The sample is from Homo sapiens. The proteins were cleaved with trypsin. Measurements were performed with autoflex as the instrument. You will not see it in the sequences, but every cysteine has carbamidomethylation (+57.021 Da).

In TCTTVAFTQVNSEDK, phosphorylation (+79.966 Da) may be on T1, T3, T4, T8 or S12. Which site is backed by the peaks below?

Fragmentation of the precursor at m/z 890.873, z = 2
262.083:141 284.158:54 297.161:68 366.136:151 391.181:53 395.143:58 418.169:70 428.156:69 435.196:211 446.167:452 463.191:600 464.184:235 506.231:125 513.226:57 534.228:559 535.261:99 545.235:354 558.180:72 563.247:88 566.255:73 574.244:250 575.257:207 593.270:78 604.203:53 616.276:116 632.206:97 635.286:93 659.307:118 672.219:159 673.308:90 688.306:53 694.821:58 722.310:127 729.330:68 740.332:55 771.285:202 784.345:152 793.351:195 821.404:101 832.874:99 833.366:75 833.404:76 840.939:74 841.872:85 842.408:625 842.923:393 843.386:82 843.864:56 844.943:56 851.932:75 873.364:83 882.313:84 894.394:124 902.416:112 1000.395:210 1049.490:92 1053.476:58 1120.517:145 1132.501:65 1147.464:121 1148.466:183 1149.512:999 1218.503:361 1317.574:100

The site is S12, and the peptide is written TCTTVAFTQVNS(+79.97)EDK. A modification at S12 accounts for y4+ at 558.180, y5+ at 672.219 and y6+ at 771.285, whereas one at T8 does not. On the basis of b4+ at 464.184, y8+ at 1000.395 and y10+ at 1218.503, the site that fits is S12, not T4. S12 fits b4+ at 464.184, y8+ at 1000.395 and y10+ at 1218.503; the alternative, T3, fails to.

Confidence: 0.99
Fragment annotation: 391.181 [y3+]; 558.180 [y4+]; 672.219 [y5+]; 771.285 [y6+]; 1000.395 [y8+]; 1147.464 [y9+]; 574.244 [y9++]; 1218.503 [y10+]; 1317.574 [y11+]; 262.083 [b2+]; 464.184 [b4+]; 563.247 [b5+]; 673.308 [y6-H3PO4+]; 882.313 [y7-NH3+]; 902.416 [y8-H3PO4+]; 1049.490 [y9-H3PO4+]; 1120.517 [y10-H3PO4+]; 446.167 [b4-H2O+]; 545.235 [b5-H2O+]; 616.276 [b6-H2O+]; 841.872 [p-H3PO4++]